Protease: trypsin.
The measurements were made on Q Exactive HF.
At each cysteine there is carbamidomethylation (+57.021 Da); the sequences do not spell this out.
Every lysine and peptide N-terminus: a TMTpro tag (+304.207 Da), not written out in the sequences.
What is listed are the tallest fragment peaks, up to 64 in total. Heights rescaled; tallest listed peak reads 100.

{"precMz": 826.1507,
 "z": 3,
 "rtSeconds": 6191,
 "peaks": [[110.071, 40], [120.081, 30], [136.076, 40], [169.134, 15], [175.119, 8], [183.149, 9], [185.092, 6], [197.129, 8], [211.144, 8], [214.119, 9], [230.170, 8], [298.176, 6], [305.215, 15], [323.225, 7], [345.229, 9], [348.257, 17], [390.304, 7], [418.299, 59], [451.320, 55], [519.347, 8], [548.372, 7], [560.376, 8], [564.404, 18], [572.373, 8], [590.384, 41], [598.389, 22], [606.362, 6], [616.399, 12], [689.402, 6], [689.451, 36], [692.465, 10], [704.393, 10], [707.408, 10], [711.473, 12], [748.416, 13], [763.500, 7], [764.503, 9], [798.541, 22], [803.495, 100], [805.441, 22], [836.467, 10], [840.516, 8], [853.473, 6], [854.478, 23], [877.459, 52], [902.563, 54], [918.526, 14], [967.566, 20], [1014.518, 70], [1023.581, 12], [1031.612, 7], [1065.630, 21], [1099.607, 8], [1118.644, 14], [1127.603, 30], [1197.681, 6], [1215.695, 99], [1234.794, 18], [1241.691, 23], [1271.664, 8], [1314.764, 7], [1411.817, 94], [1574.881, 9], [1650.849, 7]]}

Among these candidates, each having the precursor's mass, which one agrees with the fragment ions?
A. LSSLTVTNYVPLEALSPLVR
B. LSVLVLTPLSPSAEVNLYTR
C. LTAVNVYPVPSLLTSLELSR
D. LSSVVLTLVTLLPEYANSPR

Which one? C, LTAVNVYPVPSLLTSLELSR.

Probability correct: 0.99
Identified fragments: 175.119 y1, 704.393 y6, 805.441 y7, 918.526 y8, 1031.612 y9, 1118.644 y10, 1215.695 y11, 1314.764 y12, 1411.817 y13, 1574.881 y14, 418.299 b1, 519.347 b2, 590.384 b3, 689.451 b4, 803.495 b5, 902.563 b6, 1065.630 b7, 1197.681 y11-H2O, 572.373 b3-H2O, 390.304 a1, 169.134 int PV-CO, 185.092 int PS, 197.129 int PV, 214.119 int VN, 298.176 int PSL, 136.076 immonium Y, 305.215 tag ion
Apparently also in the isolation window: DNTIEHLLPLFLAQLK [z=3] - 451.320 y1, 564.404 y2, 692.465 y3, 748.416 b4, 763.500 y4, 877.459 b5, 1014.518 b6, 1127.603 b7